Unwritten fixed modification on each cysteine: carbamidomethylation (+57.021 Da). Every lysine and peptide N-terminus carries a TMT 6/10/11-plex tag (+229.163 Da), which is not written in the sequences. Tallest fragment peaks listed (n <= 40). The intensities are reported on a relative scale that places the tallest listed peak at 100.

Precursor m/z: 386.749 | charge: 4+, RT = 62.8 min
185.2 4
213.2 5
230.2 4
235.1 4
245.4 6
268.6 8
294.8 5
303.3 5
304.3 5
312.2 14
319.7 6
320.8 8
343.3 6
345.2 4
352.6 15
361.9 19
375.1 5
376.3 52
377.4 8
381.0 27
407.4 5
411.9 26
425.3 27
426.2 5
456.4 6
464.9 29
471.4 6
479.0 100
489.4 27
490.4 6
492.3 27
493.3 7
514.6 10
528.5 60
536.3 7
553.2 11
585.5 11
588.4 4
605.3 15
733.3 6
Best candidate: LIEHPHVLK
Posterior probability: 0.99
PTMs: only the fixed ones
Chemical formula: C67[13C]8H124N16[15N]2O16
Matched intensity: 56%
Neutral mass: 1542.967 Da
Order taken from the database: P5-H6
Fragment matches: b6++ 479.0, b7++ 528.5, y1 376.3, y2 489.4, y5++ 411.9, b4++ 361.9, b7+++ or b4-H2O++ 352.6, b3 585.5, y1 M+1 377.4, y2 M+1 490.4, b1 343.3, b2 456.4, y3 588.4

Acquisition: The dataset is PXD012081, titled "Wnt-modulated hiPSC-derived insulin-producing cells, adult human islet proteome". The material is from Homo sapiens. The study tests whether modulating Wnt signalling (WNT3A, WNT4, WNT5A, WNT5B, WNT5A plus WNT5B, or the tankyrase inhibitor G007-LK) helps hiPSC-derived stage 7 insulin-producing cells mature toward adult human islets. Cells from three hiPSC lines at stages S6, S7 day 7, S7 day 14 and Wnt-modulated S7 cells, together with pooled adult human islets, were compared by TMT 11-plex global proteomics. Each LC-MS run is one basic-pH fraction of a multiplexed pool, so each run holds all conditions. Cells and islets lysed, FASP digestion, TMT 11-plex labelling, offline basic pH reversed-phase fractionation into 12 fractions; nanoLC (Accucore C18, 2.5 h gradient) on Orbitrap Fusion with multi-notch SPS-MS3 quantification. Sample conditions: run type: fraction series; material: hiPSC-derived pancreatic endocrine cells and adult pancreatic islets (mixed in TMT pool); extract: basic pH reversed-phase peptide fraction. Digested with trypsin. The mass spectrometer used was Orbitrap Fusion, with CID as the fragmentation method. The fragment scans are low resolution (about ±0.5 m/z).